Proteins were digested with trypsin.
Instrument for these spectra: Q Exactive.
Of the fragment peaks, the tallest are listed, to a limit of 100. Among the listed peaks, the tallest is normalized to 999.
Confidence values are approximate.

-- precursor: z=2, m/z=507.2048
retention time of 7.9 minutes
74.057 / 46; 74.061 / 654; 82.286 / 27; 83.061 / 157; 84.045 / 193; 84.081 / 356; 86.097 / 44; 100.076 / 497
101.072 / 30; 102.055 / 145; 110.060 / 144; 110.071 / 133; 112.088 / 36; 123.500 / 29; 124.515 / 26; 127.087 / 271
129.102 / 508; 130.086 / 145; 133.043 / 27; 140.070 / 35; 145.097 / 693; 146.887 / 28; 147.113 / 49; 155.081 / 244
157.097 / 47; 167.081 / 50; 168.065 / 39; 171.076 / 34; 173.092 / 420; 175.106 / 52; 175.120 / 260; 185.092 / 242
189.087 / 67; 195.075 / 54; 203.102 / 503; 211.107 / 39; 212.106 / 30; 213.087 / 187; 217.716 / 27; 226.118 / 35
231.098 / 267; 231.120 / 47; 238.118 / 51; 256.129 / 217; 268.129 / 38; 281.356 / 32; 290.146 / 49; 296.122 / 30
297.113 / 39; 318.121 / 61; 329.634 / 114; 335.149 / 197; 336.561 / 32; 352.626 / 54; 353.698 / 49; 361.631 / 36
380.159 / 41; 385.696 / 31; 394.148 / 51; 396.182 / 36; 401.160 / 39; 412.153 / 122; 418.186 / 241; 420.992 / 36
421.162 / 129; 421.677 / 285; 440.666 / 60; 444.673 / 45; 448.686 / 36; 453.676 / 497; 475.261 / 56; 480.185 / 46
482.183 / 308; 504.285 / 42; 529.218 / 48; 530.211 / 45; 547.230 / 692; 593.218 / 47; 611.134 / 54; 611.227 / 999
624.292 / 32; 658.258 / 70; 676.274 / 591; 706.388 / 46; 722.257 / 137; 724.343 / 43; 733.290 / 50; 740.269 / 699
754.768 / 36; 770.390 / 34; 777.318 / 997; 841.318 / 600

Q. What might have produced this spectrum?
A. ATTEEM[Oxidation]C[Carbamidomethyl]R
ID confidence: 0.99

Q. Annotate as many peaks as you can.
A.
74.06 immonium T
84.05 immonium E-H2O
102.06 immonium E
112.09 immonium R-NH3
133.04 immonium C(cam)
145.10 a2+
155.08 b2-H2O+
173.09 b2+
175.12 y1+
256.13 b3-H2O+
297.11 y4-H2O++
318.12 y2-NH3+
335.15 y2+
361.63 y5-H2O++
412.15 y6-H2O++
418.19 y3-CH4SO+
421.16 y6++
482.18 y3+
547.23 y4-CH4SO+
593.22 y4-H2O+
611.23 y4+
676.27 y5-CH4SO+
722.26 y5-H2O+
740.27 y5+
777.32 y6-CH4SO+
841.32 y6+